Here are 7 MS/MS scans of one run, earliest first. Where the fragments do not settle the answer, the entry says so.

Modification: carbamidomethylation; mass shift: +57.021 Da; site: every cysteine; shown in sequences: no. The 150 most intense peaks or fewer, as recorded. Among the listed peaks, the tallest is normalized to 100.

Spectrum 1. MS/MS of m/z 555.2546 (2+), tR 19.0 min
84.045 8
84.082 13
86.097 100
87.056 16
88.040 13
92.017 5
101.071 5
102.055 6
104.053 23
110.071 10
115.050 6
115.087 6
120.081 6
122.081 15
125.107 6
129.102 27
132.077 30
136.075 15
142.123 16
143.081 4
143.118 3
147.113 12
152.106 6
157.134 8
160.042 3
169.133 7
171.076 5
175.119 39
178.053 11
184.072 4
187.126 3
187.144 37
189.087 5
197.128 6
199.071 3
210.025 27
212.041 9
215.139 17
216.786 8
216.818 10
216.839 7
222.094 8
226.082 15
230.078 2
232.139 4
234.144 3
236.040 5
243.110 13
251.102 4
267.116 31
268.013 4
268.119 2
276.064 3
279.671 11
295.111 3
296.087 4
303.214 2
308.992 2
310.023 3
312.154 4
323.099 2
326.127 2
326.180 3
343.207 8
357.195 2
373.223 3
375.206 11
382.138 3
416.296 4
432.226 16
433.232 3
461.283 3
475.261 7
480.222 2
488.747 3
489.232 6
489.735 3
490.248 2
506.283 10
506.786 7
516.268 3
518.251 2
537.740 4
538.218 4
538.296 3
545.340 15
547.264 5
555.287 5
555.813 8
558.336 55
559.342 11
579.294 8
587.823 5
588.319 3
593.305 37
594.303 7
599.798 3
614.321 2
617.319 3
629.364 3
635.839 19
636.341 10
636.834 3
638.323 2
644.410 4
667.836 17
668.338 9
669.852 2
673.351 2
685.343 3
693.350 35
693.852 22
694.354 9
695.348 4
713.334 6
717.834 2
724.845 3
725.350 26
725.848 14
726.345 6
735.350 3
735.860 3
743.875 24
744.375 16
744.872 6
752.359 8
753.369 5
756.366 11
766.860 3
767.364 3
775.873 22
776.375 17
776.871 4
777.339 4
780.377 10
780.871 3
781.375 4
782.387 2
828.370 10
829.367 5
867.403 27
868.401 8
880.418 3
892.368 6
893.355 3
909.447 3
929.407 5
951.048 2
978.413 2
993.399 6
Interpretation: DNQGGYGSVGR
Estimated confidence: weak
Observed mass: 1108.495 Da
Fragment annotation:
175.119,y1+
87.056,N immonium
136.075,Y immonium
88.040,a1+
84.045,Q-NH3 immonium
752.359,y8+
475.261,y5+
489.232,y10-NH3++
101.071,Q immonium
753.369,y8+ M+1
232.139,y2+
695.348,y7+
735.350,y8-NH3+
880.418,y9+
489.735,y10-NH3++ M+1
230.078,b2+
638.323,y6+

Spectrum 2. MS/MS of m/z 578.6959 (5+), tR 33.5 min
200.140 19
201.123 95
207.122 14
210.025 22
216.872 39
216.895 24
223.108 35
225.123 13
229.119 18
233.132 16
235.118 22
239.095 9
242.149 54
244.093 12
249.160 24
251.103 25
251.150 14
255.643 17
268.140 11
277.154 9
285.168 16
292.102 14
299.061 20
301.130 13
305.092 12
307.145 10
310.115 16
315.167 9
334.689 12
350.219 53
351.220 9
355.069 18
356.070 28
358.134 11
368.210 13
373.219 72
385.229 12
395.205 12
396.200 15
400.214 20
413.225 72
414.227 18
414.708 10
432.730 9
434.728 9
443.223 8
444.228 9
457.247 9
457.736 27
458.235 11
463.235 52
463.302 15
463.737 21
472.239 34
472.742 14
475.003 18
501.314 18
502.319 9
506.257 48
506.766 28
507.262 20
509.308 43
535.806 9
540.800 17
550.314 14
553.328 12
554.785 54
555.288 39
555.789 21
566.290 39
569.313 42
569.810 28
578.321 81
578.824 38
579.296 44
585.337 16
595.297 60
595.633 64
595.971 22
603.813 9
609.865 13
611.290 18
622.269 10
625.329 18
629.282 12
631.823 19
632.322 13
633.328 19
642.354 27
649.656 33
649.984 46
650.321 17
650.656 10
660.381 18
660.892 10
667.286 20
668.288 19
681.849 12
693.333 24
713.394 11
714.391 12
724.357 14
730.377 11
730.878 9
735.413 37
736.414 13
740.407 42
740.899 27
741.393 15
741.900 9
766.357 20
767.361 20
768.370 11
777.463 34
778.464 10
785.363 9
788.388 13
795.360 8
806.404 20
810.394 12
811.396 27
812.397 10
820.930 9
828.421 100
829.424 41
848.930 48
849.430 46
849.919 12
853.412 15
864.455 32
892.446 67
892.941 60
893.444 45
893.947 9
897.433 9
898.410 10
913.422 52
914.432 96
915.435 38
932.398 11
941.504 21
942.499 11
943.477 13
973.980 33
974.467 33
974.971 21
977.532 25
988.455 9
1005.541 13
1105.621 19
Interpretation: AKASLNGADIYSGCCTLKIEYAKPTR picked at isotope +2
Estimated confidence: very strong
Intensity explained: 36%
Species: Homo sapiens
Observed mass: 2888.443 Da (M+2 peak)
Fragment annotation:
828.421,b9+
373.219,y3+
892.446,y15++
595.633,y15+++ M+1
595.297,y15+++
892.941,y15++ M+1
848.930,y14++
849.430,y14++ M+1
649.984,y16+++ M+1
893.444,y15++ M+2
740.407,y12++
829.424,b9+ M+1
566.290,y14+++
735.413,y6+
649.656,y16+++
973.980,y16++
864.455,y7+
811.396,b9-NH3+
642.354,b7+
977.532,y8+
595.971,y15+++ M+2
941.504,b10+
806.404,y21+++
1105.621,y9+
200.140,b2+
660.381,y11++
625.329,b7-NH3+
501.314,y4+
650.321,y16+++ M+2
585.337,b6+
368.210,y6++
609.865,y10++
736.414,y6+ M+1
553.328,y9++
244.093,int. GAD
305.092,int. SGC
714.391,b8+ M+1
358.134,int. NGAD
713.394,b8+
942.499,b10+ M+1
414.708,b9++
650.656,y16+++ M+3
812.397,b9-NH3+ M+1
502.319,y4+ M+1
893.947,y15++ M+3
315.167,int. SLN
432.730,y7++

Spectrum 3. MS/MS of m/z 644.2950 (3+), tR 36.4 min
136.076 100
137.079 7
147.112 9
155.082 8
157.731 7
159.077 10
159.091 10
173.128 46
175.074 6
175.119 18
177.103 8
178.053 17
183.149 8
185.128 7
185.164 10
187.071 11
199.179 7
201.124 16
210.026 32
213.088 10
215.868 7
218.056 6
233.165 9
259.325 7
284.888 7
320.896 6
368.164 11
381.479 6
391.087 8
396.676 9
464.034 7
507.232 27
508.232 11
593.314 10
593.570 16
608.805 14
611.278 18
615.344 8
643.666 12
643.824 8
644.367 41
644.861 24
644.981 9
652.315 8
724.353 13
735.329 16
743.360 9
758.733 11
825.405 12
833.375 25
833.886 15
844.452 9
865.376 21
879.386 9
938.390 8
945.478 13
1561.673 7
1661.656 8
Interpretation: SIDM[Oxidation]DRGFLSGPMGSGMR picked at isotope +1
Estimated confidence: strong
Intensity explained: 27%
Species: Homo sapiens
Observed mass: 1929.863 Da (M+1 peak)
Fragment annotation:
173.128,a2+
507.232,y5+
833.375,y16-CH4SO++
865.376,y16++
175.119,y1+
201.124,b2+
735.329,y7+
368.164,y7++
508.232,y5+ M+1
879.386,y9+
396.676,y8++
938.390,b8+

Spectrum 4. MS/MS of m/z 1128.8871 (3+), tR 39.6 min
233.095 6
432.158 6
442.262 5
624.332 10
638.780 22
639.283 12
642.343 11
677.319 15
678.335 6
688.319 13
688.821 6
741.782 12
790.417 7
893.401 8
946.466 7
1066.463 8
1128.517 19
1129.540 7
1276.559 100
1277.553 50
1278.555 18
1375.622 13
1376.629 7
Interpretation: EKAELAPVNTEGALLDNGSVVPNCDISNGGSQK picked at isotope +1
Estimated confidence: weak
Observed mass: 3383.639 Da (M+1 peak)
Fragment annotation:
1276.559,y12+
1277.553,y12+ M+1
638.780,y12++
1278.555,y12+ M+2
677.319,y7+
1375.622,y13+
688.319,y13++
639.283,y12++ M+1
642.343,b6+
624.332,b6-H2O+
1376.629,y13+ M+1
946.466,b19-H2O++
688.821,y13++ M+1
442.262,int. KAEL

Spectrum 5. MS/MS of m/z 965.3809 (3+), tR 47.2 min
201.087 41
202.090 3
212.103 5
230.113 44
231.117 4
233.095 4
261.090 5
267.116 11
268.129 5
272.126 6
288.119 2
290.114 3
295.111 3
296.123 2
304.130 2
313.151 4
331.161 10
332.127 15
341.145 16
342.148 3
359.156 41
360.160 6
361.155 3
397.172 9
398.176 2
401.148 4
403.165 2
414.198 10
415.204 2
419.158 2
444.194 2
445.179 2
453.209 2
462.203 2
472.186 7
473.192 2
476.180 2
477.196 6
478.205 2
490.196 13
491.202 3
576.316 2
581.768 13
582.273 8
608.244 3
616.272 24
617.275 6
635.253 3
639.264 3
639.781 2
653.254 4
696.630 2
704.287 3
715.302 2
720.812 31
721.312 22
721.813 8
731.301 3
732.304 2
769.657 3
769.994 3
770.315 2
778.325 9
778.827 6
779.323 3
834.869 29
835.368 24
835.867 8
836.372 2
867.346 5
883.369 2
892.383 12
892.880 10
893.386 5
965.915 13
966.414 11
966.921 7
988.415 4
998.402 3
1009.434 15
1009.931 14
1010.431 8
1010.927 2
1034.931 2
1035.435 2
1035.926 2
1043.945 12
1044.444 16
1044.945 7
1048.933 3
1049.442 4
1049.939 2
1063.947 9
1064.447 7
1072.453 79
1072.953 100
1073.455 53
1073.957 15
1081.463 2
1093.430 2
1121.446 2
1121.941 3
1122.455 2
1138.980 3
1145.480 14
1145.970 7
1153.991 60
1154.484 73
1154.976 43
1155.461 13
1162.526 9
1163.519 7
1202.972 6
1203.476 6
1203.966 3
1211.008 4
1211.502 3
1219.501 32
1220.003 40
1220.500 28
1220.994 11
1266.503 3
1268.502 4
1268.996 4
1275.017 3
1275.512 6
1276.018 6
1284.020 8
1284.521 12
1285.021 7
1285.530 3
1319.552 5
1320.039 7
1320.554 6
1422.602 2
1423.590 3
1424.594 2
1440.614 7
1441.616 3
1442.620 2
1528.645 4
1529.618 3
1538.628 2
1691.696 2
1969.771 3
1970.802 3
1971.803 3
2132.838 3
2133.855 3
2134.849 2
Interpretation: SAAEMYGS[Phospho]SFDLDYDFQRDYYDR
Estimated confidence: strong
Error: -0.2 ppm
Intensity explained: 81%
Species: Homo sapiens
Observed mass: 2893.121 Da
Fragment annotation:
1072.953,y17-H3PO4++ M+1
1072.453,y17-H3PO4++
1154.484,y18-H3PO4++ M+1
1153.991,y18-H3PO4++
1073.455,y17-H3PO4++ M+2
230.113,b3+
1154.976,y18-H3PO4++ M+2
201.087,int. AE
359.156,b4+
1220.003,y19-H3PO4++ M+1
1219.501,y19-H3PO4++
720.812,y10++
834.869,y12++
1220.500,y19-H3PO4++ M+2
616.272,y4+
835.368,y12++ M+1
721.312,y10++ M+1
341.145,b4-H2O+
1044.444,y16-H3PO4++ M+1
332.127,int. AEM
1009.434,y15++
1073.957,y17-H3PO4++ M+3
1009.931,y15++ M+1
490.196,b5+
581.768,y8++
1043.945,y16-H3PO4++
892.383,y13++
1284.521,y20-H3PO4++ M+1
267.116,int. MY-CO
1220.994,y19-H3PO4++ M+3
331.161,a4+
892.880,y13++ M+1
778.325,y11++
1162.526,y8+
835.867,y12++ M+2
1010.431,y15++ M+2
721.813,y10++ M+2
582.273,y8++ M+1
1284.020,y20-H3PO4++
472.186,b5-H2O+
1044.945,y16-H3PO4++ M+2
1440.614,y10+
1163.519,y8+ M+1
1285.021,y20-H3PO4++ M+2
360.160,b4+ M+1
778.827,y11++ M+1
1202.972,y18++
617.275,y4+ M+1
1203.476,y18++ M+1
272.126,int. AAE
261.090,int. EM
893.386,y13++ M+2
1319.552,y21-H3PO4++
212.103,b3-H2O+
233.095,int. EM-CO
1268.502,y19++
1268.996,y19++ M+1
231.117,b3+ M+1
653.254,b6+
1121.941,y17++ M+1
731.301,y5+
295.111,int. MY
635.253,b6-H2O+
1441.616,y10+ M+1
491.202,b5+ M+1
779.323,y11++ M+2
1423.590,y10-NH3+
342.148,b4-H2O+ M+1
202.090,int. AE M+1
1285.530,y20-H3PO4++ M+3
453.209,y3+
403.165,int. AAEM
1422.602,y10-H2O+
1538.628,y11-NH3+
1121.446,y17++
473.192,b5-H2O+ M+1
462.203,a5+
836.372,y12++ M+3
1010.927,y15++ M+3
1424.594,y10-NH3+ M+1
883.369,y13-H2O++
732.304,y5+ M+1
1442.620,y10+ M+2

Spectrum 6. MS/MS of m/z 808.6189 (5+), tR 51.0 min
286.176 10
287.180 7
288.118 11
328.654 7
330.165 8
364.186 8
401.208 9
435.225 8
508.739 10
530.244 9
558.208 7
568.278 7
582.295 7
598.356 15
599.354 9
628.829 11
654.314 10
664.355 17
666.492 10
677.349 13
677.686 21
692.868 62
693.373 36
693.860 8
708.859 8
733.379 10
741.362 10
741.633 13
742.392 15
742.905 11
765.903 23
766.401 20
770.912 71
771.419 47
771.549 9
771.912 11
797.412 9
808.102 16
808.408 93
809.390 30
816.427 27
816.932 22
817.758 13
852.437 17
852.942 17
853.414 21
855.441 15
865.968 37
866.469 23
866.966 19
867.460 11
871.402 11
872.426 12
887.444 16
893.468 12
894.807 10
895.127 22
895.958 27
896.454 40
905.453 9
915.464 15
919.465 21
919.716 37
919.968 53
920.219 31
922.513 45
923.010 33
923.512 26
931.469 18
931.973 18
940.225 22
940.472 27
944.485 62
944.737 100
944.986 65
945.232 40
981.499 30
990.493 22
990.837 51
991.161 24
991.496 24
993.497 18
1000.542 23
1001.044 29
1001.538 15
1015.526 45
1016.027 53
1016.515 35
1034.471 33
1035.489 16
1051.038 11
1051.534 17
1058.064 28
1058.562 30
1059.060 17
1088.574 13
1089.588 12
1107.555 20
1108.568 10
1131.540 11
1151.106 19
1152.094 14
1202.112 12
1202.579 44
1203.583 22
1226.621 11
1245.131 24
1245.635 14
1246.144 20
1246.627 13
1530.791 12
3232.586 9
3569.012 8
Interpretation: ILGQEGDASYLASEISTWDGVIVTPSEKAYEKPPEKK picked at isotope +3
Estimated confidence: strong
Intensity explained: 24%
Species: Homo sapiens
Observed mass: 4038.058 Da (M+3 peak)
Fragment annotation:
922.513,y16++
865.968,y15++
923.010,y16++ M+1
1034.471,b10+
1058.562,y19++ M+1
1001.044,y18++ M+1
1058.064,y19++
816.427,y14++
923.512,y16++ M+2
1245.131,y22++
866.469,y15++ M+1
765.903,y13++
1000.542,y18++
816.932,y14++ M+1
853.414,b9-H2O+
1246.144,y22++ M+2
766.401,y13++ M+1
866.966,y15++ M+2
1151.106,y20++
1059.060,y19++ M+2
1001.538,y18++ M+2
598.356,y5+
1245.635,y22++ M+1
1530.791,y13+
871.402,b9+
867.460,y15++ M+3
599.354,y5+ M+1
708.859,y12-NH3++

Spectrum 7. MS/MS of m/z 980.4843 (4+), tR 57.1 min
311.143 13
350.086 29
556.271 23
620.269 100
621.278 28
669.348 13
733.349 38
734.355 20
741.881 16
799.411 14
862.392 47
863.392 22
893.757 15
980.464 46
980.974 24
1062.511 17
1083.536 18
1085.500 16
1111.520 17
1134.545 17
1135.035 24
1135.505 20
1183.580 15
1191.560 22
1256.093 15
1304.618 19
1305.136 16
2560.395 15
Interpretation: IFVGGLSPDTPEEKIREYFGGFGEVESIELPM[Oxidation]DNK picked at isotope +3
Estimated confidence: weak
Observed mass: 3917.908 Da (M+3 peak)
Fragment annotation:
620.269,y5+
862.392,y7+
733.349,y6+
621.278,y5+ M+1
556.271,y5-CH4SO+
863.392,y7+ M+1
1191.560,y10+
734.355,y6+ M+1
1304.618,b24-H2O++
1062.511,y9+
1305.136,b24-NH3++

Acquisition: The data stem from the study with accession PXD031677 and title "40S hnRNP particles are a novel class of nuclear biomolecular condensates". The sample is from Homo sapiens. Digestion: trypsin.